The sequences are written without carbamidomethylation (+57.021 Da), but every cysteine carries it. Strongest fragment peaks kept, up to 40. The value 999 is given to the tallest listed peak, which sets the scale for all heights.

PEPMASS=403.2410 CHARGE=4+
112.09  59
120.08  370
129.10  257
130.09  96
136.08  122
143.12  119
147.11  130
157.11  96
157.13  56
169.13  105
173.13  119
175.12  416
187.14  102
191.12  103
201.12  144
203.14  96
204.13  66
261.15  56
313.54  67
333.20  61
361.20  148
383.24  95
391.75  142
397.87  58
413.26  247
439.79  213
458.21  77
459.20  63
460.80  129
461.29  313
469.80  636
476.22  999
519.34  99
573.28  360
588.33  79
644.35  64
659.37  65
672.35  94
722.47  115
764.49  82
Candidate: RGFDPVLGARPLRR
Confidence: 90%
Monoisotopic mass: 1608.9325 Da; Precursor error: +1.5 ppm; Share of listed intensity explained: 62%; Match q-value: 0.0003; Measured neutral mass: 1608.935 Da; Residues whose order the peaks leave open: R1-F3, G8-R13
Interpreted peaks: 476.22 b4+, 469.80 y8++, 175.12 y1+, 120.08 immonium F, 573.28 b5+, 461.29 y8-NH3++, 413.26 y7++, 361.20 b3+, 519.34 y9++, 157.11 y1-H2O+, 672.35 b6+, 458.21 b4-H2O+, 313.54 y8+++, 644.35 a6+, 459.20 b4-NH3+, 333.20 a3+, 112.09 immonium R-NH3

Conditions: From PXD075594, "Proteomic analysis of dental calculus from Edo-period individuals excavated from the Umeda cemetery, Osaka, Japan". Calculus (<10 mg) decalcified with EDTA (Tryps-IN protocol); EDTA supernatant and washed pellet fractions digested with trypsin and Lys-C, C18 StageTip cleanup; LC-MS/MS on Orbitrap Q Exactive Plus. The digestion used trypsin. The instrument was Q Exactive Plus, and the fragmentation method was HCD.